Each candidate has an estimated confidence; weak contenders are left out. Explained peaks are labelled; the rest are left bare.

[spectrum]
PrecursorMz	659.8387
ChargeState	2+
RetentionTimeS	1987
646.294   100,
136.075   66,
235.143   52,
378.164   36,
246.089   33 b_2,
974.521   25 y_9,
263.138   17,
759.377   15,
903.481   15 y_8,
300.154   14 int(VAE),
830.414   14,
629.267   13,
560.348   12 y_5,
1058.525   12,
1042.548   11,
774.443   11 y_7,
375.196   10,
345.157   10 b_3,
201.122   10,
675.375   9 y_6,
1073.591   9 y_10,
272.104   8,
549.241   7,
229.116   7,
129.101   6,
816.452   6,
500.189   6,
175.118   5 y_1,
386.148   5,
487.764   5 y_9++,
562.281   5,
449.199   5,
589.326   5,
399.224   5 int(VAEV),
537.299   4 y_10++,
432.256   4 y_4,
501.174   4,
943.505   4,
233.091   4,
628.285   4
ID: MNVAEVDKVTGR (firm, 99%)
Modifications: none
Elemental formula: C54H95N17O19S
Mass error: -6.2 ppm
Source protein: Small ribosomal subunit protein eS21 (RPS21, P63220)
Protein positions: 34-45
Precursor neutral mass: 1317.663 Da
Peptide ends: one end was not made by the enzyme

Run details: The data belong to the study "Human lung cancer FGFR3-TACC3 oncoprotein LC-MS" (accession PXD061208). This sample is of Homo sapiens origin. Recorded for this sample: strain: A549; material: cell lysate immunoprecipitate; extract: anti-FLAG immunoprecipitation. Proteolysis: trypsin. Instrument used: Orbitrap Exploris 480. Fragmentation used: HCD.